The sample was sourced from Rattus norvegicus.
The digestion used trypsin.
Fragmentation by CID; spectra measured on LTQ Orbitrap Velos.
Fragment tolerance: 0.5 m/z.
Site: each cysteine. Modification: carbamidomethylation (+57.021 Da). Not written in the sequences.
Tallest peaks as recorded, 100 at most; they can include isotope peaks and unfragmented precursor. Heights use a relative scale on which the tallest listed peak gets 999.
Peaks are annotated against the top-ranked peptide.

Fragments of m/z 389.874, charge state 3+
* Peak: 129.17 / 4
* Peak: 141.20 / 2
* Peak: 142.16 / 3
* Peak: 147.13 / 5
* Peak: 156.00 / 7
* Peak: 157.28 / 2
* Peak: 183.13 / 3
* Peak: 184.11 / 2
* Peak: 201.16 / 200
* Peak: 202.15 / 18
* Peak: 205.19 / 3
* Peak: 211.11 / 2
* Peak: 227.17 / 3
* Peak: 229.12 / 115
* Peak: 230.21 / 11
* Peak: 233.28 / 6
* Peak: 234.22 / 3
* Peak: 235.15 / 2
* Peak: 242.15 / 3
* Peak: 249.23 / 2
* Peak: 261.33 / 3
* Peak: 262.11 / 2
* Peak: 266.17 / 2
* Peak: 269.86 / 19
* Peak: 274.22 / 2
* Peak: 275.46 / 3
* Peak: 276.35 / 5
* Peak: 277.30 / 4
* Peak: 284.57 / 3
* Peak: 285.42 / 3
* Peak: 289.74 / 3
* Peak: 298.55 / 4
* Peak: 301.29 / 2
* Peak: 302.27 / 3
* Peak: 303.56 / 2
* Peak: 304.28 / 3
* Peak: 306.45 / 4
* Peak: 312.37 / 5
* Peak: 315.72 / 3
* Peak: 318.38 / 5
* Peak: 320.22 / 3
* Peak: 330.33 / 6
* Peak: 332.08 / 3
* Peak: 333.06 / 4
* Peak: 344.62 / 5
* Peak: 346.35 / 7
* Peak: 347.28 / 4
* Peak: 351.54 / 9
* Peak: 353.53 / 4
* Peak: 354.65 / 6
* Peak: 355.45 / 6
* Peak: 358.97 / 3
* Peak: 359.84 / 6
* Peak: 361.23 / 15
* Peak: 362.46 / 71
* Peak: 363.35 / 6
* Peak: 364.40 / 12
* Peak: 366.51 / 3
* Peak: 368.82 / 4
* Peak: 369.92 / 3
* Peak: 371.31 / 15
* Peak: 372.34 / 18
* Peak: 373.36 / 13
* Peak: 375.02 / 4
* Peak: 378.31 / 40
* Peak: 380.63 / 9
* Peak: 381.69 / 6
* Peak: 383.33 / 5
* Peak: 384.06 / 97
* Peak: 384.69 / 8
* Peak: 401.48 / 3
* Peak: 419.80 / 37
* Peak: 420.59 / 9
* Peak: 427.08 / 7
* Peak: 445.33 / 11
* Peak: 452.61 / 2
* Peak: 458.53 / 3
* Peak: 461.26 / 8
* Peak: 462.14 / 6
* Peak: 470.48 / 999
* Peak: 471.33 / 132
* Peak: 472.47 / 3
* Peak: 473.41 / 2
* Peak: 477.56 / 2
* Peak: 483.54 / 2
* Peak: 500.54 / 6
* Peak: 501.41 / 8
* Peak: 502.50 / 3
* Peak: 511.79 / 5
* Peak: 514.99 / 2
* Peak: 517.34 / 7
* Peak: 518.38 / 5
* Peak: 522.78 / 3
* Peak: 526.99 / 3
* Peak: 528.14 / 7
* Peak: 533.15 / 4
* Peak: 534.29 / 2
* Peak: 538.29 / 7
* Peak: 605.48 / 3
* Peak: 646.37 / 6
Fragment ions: 362.46 = y6^2, 419.80 = y7^2, 470.48 = y8^2, 229.12 = b2, 201.16 = a2, 384.06 = prec-18^3
Best hit: DITN[Deamidated]GKPFFK, high, 95%
Theoretical neutral mass: 1166.5972 Da | Backbone bonds with an ion: 3 of 9 | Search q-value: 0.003